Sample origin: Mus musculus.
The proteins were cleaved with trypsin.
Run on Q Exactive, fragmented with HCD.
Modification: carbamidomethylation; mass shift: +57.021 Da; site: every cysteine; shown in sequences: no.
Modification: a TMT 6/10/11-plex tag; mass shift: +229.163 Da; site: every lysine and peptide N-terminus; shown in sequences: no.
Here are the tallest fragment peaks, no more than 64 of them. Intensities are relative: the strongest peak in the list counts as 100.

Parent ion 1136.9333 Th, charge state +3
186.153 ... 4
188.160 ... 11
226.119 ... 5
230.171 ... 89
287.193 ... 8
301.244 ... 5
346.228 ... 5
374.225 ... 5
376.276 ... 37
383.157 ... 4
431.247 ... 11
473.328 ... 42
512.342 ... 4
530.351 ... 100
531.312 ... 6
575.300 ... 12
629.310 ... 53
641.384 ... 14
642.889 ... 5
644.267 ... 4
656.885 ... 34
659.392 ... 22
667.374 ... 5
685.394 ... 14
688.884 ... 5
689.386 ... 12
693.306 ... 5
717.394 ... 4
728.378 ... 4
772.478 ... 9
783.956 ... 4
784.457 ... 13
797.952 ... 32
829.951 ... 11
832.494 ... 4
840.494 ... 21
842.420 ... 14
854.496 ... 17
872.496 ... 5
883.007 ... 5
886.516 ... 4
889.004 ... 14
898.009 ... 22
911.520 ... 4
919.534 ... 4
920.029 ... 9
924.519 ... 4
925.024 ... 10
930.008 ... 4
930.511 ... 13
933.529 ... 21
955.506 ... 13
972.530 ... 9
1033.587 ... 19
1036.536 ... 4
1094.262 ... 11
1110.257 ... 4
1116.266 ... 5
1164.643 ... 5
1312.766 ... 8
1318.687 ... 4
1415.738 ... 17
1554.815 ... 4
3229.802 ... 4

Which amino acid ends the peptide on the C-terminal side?
K, that is, lysine.

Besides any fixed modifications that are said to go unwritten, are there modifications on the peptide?
Yes, the following: oxidation on M4 and oxidation on M18.

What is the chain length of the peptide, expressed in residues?
Peptide length = 26 residues.

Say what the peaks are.
376.276 = y1, 473.328 = y2, 530.351 = y3, 659.392 = y4, 772.478 = y5, 886.516 = y6, 1033.587 = y7, 287.193 = b1, 374.225 = b2, 431.247 = b3, 693.306 = b5, 688.884 = b9++, 717.394 = b10++, 829.951 = b12++, 930.008 = b14++, 512.342 = y3-H2O, 641.384 = y4-H2O, 1318.687 = y10-CH4SO, 1415.738 = y11-CH4SO, 629.310 = b5-CH4SO, 728.378 = b6-CH4SO, 842.420 = b7-CH4SO, 955.506 = b8-CH4SO, 1312.766 = b9-CH4SO, 346.228 = a2, 230.171 = whole tag

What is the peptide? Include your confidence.
* GSGM[+15.9949]DVNLKGPQISAPSM[+15.9949]DFNLEGPK	99%

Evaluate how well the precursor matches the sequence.
Calculated m/z: 1136.9297; error: +3.1 ppm.

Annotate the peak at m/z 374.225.
m/z 374.225: b2, the first 2 residues (GS), charge 1+.